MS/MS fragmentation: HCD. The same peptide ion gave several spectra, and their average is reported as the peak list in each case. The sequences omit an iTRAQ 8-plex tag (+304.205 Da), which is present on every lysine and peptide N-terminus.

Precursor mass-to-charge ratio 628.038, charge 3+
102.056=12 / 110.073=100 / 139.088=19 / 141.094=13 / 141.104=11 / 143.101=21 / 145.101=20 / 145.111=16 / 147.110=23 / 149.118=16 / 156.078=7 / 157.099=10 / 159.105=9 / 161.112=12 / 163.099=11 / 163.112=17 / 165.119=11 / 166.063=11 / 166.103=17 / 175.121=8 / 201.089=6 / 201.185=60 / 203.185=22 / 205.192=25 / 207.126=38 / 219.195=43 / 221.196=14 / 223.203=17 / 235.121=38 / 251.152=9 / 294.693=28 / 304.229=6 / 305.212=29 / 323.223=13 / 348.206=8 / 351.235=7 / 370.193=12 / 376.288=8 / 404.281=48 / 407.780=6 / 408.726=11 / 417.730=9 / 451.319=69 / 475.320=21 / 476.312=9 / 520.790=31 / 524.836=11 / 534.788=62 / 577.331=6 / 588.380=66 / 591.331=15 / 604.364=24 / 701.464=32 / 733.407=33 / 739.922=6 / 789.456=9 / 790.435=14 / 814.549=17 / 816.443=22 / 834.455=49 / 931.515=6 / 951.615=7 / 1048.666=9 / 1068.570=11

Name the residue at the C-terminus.
Lysine (K)

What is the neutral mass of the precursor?
It is 1881.092 Da, since (m/z − 1.00728) × 3 gives that value.

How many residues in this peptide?
Its length is 11 residues.

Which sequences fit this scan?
{"VAEETPHLIHK": 0.99}

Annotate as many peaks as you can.
E immonium: 102.06
H immonium: 110.07
AE internal: 201.09
PH-CO internal: 207.13
PH internal: 235.12
HL internal: 251.15
y2^2+: 294.69
whole tag: 305.21
PHL internal: 348.21
y3^2+: 351.24
a1: 376.29
b1: 404.28
y4^2+: 407.78
y1: 451.32
b2: 475.32
y5^2+: 476.31
y6^2+: 524.84
b7^2+: 534.79
y2: 588.38
b8^2+: 591.33
b3: 604.36
y3: 701.46
b4: 733.41
y10^2+: 739.92
y4: 814.55
b5-H2O: 816.44
b5: 834.46
b6: 931.52
y5: 951.62
y6: 1048.67
b7: 1068.57

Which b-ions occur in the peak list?
b1, b2, b3, b4, b5, b6, b7 and b8.

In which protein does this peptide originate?
Succinate--CoA ligase [ADP-forming] subunit beta (sucC, P0A836), residues 136 to 146.